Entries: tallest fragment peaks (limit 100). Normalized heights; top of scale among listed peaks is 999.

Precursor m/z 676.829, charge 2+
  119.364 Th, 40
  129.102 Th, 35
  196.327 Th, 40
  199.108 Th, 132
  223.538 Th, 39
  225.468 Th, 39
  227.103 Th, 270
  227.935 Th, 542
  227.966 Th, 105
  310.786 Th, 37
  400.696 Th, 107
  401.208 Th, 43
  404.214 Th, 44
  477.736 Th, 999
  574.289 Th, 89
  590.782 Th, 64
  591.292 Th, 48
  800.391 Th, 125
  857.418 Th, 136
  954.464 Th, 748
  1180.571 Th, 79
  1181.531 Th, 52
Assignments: 574.289: y6, 800.391: y8 +PE, 400.696: y8^2, 857.418: y9 +G, 954.464: y10 +P, 477.736: y10^2, 1180.571: y12 +PE, 590.782: y12^2, 199.108: internal TP, 227.103: internal PE
Sequences that fit:
* ATPEPGPESGSAPR, 90%
Modified residues: none | Chemical formula: C56H89N17O22 | Calculated monoisotopic mass: 1351.6368 Da | Matched intensity: 72% | Neutral mass: 1351.643 Da

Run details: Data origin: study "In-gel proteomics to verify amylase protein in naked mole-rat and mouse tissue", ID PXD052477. Species in the dataset: Mus musculus and Heterocephalus glaber. The study asks how naked mole-rat hearts handle glycogen under anoxia and whether amylase protein is present in naked mole-rat and mouse organs. Heart, liver and brain homogenates from both species were separated by SDS-PAGE, and bands in the expected amylase size ranges were excised and analysed by proteomics to verify amylase. Sample conditions: extract: in-gel tryptic digest. Cleavage enzyme: trypsin. Instrument: Orbitrap Exploris 480, HCD.